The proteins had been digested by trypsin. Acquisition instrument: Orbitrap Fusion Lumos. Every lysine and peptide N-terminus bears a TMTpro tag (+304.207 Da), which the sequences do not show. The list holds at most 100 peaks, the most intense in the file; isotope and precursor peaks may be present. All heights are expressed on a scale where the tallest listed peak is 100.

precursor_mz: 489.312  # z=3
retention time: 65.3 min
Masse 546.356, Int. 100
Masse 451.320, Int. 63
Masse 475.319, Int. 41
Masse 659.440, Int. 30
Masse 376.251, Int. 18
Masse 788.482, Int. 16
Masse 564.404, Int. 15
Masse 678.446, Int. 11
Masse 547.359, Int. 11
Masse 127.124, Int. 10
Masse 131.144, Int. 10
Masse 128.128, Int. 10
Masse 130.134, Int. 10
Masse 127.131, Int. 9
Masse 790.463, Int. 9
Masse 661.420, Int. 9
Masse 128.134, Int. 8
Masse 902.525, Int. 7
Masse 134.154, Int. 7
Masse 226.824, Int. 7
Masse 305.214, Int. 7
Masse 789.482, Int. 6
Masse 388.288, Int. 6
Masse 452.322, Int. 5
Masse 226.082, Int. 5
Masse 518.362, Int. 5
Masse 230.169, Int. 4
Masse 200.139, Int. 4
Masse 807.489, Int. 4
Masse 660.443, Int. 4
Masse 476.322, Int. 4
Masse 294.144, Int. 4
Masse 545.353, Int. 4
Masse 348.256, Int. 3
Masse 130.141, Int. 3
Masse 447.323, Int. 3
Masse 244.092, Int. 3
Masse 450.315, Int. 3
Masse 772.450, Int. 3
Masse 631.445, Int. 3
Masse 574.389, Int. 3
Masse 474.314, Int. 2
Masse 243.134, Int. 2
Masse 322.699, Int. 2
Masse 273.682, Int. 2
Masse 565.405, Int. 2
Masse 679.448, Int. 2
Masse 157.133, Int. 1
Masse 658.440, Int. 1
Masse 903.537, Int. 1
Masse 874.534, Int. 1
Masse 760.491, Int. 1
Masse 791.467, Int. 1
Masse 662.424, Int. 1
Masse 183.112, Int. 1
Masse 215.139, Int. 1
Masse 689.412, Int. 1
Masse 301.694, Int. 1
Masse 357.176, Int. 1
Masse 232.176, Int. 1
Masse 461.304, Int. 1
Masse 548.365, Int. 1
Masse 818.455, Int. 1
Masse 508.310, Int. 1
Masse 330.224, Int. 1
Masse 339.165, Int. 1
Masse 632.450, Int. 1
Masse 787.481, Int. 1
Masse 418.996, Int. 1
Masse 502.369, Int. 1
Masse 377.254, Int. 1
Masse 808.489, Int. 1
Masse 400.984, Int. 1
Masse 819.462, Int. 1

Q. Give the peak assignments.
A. y1 at 451.320 | y2 at 564.404 | y3 at 678.446 | y4 at 807.489 | b1 at 376.251 | b2 at 475.319 | b3 at 546.356 | b4 at 659.440 | b5 at 788.482 | b6 at 902.525 | y3-17 at 661.420 | y4-18 at 789.482 | y4-17 at 790.463 | a1 at 348.256 | a2 at 447.323 | a3 at 518.362 | a4 at 631.445 | a5 at 760.491 | a6 at 874.534 | internal IE-28 at 215.139 | internal EN-18 at 226.082 | internal IE at 243.134 | internal EN at 244.092 | internal IEN-18 at 339.165 | internal IEN at 357.176 | intact tag at 305.214 | reporter ion at 127.124 | reporter ion at 127.131 | reporter ion at 128.128 | reporter ion at 128.134 | reporter ion at 130.134 | reporter ion at 130.141 | reporter ion at 131.144 | reporter ion at 134.154 | b1 isotope at 377.254 | y1 isotope at 452.322 | b2 isotope at 476.322 | b3 isotope at 547.359 | b3 2nd isotope at 548.365 | y2 isotope at 565.405 | a4 isotope at 632.450 | b4 isotope at 660.443 | y3-17 isotope at 662.424 | y3 isotope at 679.448 | y4-17 isotope at 791.467 | y4 isotope at 808.489

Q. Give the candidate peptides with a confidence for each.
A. AVAIENLK
Confidence: 0.99

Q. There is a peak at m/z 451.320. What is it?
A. The ion y1 gives the peak at m/z 451.320; it corresponds to the last residue (K), charge 1+.

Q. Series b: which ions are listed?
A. b1, b2, b3, b4, b5 and b6.

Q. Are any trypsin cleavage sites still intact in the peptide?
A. No, none.